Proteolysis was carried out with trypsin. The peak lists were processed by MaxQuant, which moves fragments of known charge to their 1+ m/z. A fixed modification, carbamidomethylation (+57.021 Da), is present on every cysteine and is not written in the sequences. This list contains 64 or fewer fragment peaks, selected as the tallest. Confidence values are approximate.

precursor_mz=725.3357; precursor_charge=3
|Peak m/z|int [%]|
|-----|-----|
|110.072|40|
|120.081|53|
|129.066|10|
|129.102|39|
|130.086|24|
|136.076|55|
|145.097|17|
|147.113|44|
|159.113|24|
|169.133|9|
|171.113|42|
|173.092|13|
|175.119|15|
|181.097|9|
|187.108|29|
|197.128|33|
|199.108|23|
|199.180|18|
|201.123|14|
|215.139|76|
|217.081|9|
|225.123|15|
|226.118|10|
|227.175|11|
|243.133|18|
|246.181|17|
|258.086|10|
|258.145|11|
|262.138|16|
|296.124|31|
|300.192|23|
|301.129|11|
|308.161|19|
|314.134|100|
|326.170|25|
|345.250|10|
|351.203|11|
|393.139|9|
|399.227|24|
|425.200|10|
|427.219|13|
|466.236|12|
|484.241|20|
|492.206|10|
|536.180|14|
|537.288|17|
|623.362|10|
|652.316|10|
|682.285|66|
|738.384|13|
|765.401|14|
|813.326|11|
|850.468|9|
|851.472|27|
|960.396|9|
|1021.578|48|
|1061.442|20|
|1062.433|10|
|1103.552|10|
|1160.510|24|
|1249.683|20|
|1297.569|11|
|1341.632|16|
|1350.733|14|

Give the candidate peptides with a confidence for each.
  ELTAGEIYHVTFMPCYDK - 99%

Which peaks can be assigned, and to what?
147.11 -> y1 | 262.14 -> y2 | 425.20 -> y3 | 682.29 -> y5 | 813.33 -> y6 | 960.40 -> y7 | 1061.44 -> y8 | 1160.51 -> y9 | 1297.57 -> y10 | 243.13 -> b2 | 129.10 -> y1-H2O | 130.09 -> y1-NH3 | 225.12 -> b2-H2O | 326.17 -> b3-H2O | 215.14 -> a2 | 536.18 -> int. PCYD | 110.07 -> immonium H | 120.08 -> immonium F | 136.08 -> immonium Y

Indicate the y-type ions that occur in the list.
y1, y2, y3, y5, y6, y7, y8, y9 and y10.

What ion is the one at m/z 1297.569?
m/z 1297.569 corresponds to y10, i.e. the last 10 residues (HVTFMPCYDK), charge 1+.